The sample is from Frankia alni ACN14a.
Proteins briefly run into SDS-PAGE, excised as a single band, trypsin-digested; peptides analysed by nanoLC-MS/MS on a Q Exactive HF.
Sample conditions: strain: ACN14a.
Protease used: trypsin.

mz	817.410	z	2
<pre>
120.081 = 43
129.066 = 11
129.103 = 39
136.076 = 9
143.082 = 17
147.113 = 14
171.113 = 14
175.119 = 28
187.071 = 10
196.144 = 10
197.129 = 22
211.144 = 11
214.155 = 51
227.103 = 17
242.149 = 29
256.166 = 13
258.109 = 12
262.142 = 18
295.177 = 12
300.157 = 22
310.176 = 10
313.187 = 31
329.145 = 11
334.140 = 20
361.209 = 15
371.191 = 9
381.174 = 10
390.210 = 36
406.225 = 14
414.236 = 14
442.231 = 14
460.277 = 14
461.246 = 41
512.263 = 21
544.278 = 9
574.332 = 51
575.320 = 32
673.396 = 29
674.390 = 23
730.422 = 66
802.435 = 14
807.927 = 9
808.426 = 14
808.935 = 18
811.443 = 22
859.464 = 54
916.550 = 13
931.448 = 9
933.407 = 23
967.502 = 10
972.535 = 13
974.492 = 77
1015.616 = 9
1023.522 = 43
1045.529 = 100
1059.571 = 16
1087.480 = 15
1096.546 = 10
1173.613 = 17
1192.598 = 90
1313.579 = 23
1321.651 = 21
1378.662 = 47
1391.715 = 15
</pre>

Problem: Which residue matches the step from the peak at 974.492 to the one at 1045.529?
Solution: Measured gap 71.037 versus residue mass 71.037: a match to alanine (A).

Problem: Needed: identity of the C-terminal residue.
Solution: R, that is, arginine.

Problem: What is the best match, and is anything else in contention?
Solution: AALGEFADEGVLASQR (99%)

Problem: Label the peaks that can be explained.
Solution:
imm F	120.081
b(2)	143.082
int LG	171.113
y(1)	175.119
int GE	187.071
b(3)	256.166
b(4)-H2O	295.177
int LGE	300.157
b(4)	313.187
int GEF	334.140
int ALGE	371.191
y(3)	390.210
a(5)	414.236
b(5)	442.231
y(4)	461.246
y(5)	574.332
y(6)	673.396
y(7)	730.422
y(8)	859.464
y(9)	974.492
y(10)	1045.529
y(11)	1192.598
y(12)	1321.651
y(13)	1378.662
Likely interfering peptide: QIAFNSGLEGGVVVDK [z=2] - y(1) 147.113, b(2) 242.149, y(2) 262.142, y(3) 361.209, y(4) 460.277, y(8) 802.435, y(10) 972.535, y(11) 1059.571, y(12) 1173.613, y(14) 1391.715